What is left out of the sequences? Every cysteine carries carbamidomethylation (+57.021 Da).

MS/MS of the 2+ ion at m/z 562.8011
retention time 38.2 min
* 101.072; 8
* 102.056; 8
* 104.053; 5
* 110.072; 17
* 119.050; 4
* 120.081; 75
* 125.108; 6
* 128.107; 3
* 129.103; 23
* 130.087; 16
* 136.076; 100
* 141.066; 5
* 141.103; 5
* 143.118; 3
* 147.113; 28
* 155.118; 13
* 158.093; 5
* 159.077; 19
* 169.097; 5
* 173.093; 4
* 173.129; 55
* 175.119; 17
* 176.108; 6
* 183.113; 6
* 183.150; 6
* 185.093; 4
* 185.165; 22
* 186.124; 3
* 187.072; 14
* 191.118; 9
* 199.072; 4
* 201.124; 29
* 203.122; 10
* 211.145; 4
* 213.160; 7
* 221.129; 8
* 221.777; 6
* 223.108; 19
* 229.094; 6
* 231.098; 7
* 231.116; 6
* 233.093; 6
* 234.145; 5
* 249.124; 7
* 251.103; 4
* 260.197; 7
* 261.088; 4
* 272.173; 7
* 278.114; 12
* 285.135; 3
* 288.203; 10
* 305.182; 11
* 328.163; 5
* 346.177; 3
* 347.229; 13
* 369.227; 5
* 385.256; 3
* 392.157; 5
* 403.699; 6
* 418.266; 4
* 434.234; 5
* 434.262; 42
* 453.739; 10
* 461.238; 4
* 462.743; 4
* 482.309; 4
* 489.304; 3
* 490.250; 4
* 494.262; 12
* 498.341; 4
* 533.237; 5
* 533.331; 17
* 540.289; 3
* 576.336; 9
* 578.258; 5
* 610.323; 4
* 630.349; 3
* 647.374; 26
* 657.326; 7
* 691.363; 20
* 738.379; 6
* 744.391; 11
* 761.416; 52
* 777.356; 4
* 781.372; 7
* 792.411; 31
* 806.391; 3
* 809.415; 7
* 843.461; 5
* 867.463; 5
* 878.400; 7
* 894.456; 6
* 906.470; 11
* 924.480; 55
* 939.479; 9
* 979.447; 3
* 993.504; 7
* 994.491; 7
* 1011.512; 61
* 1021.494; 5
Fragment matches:
y1: 147.113
y2: 260.197
y3: 347.229
y4: 434.262
y5: 533.331
y6: 647.374
y7: 761.416
y8: 924.480
y8 2+: 462.743
y9: 1011.512
b2: 201.124
y1-H2O: 129.103
y1-NH3: 130.087
y6-NH3: 630.349
y7-NH3: 744.391
y8-H2O: 906.470
y8-H2O 2+: 453.739
y9-H2O: 993.504
y9-NH3: 994.491
b2-H2O: 183.113
b3-H2O: 346.177
a2: 173.129
int. SY-CO: 223.108
int. NN: 229.094
int. SY-H2O: 233.093
int. SY: 251.103
int. YN: 278.114
int. NNV: 328.163
int. YNN: 392.157
imm. Y: 136.076
First choice: LSYNNVSSLK 0.99
Modified residues: none
Mass error: +0.3 ppm
Observed mass: 1123.588 Da

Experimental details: Derived from Homo sapiens. Triton X-100/TBS protein extraction, ProteoMiner low-abundance protein enrichment, tryptic digestion, peptide fractionation; LC-MS/MS on Q Exactive HF with PRM verification. Conditions of this sample: material: kidney tissue; method: LC-MS/MS, Q Exactive HF. Ions fragmented via HCD.